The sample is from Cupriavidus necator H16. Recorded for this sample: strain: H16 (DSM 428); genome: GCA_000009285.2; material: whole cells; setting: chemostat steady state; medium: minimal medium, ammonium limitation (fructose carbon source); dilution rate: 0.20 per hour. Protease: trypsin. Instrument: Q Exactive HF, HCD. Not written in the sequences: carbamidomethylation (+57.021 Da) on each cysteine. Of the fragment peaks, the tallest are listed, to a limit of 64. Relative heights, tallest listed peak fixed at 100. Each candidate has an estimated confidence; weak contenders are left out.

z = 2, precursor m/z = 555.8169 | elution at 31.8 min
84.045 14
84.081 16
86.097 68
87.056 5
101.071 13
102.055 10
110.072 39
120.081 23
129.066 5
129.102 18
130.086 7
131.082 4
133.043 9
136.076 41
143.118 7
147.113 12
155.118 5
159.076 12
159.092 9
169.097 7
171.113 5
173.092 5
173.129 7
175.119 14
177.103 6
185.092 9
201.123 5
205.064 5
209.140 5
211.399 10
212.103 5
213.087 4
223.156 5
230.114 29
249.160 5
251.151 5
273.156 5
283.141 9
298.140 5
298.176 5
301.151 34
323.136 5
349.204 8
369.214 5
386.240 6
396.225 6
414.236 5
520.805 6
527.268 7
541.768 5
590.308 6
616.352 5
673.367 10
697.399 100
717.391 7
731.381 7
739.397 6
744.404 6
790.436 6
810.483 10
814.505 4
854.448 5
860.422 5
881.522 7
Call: SAAALPASGPLR
How sure: 90%
Modified residues: none | Elemental formula: C48H83N15O15 | Theoretical neutral mass: 1109.6193 Da | Share of listed intensity explained: 45% | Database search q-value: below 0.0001 | Organism: Cupriavidus necator | Stretches of unproven order: S1-A2, P6-L11
Ions assigned: 86.097 [immonium L/I], 131.082 [a2], 159.076 [b2], 169.097 [internal PA], 175.119 [y1], 212.103 [b3-H2O], 230.114 [b3], 273.156 [a4], 283.141 [b4-H2O], 301.151 [b4], 349.204 [y7^2], 369.214 [internal LPAS], 386.240 [a5], 396.225 [b5-H2O], 414.236 [b5], 697.399 [y7], 810.483 [y8], 881.522 [y9]